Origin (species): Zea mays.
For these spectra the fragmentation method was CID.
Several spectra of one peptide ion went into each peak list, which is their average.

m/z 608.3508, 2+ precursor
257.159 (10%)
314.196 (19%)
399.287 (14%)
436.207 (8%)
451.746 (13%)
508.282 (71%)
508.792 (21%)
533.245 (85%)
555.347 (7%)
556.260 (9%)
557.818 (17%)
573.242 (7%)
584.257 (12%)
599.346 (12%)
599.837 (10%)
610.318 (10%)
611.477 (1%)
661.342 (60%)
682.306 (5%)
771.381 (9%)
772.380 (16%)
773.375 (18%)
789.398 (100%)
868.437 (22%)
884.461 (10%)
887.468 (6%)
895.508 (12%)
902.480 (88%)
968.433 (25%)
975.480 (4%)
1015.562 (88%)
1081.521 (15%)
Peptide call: TVLLQKPDSSK
Match confidence: 99%
Mods: none
Share of listed intensity explained: 82%
Bond coverage: 8 of 10
Order taken from the database: S9-K11
Fragment ions:
mz,ion
257.159,internal QK
314.196,b(3)
436.207,y(4)
451.746,y(8)(2+)
508.282,y(9)(2+)
508.792,y(9)(2+) isotope
533.245,y(5)
555.347,b(5)
557.818,y(10)(2+)
599.346,precursor-18(2+)
599.837,precursor-17(2+)
661.342,y(6)
771.381,y(7)-18
772.380,y(7)-17
789.398,y(7)
884.461,y(8)-18
895.508,b(8)
902.480,y(8)
1015.562,y(9)